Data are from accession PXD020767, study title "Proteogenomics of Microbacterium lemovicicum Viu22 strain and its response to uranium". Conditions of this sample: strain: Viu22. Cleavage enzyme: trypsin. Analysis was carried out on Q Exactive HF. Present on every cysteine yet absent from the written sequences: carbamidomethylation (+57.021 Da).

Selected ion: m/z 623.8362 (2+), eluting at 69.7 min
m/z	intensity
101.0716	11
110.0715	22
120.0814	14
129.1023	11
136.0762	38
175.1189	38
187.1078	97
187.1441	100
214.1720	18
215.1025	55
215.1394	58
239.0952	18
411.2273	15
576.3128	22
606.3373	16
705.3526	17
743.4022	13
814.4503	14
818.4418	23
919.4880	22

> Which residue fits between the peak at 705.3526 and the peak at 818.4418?
The interval measures 113.0892 and matches leucine or isoleucine (L/I), residue mass 113.0841.

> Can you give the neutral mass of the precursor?
With 1.00728 as the proton mass, (m/z − 1.00728) × 2 = 1245.658 Da.

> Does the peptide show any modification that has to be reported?
None to report.

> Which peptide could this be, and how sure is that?
DVLTIEGSVASR
Match probability: 99%

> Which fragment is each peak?
175.12 -> y1, 187.11 -> a2, 187.14 -> LT-28 internal, 215.10 -> b2, 215.14 -> LT internal, 411.23 -> b4-18, 576.31 -> y6, 705.35 -> y7, 818.44 -> y8, 919.49 -> y9

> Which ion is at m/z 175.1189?
m/z 175.1189, ion y1, the last residue (R), charge 1+.

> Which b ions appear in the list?
b2.

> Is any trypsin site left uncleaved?
Count: 0.

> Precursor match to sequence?
Compared with the calculated m/z (623.8355), the error amounts to +1.1 ppm.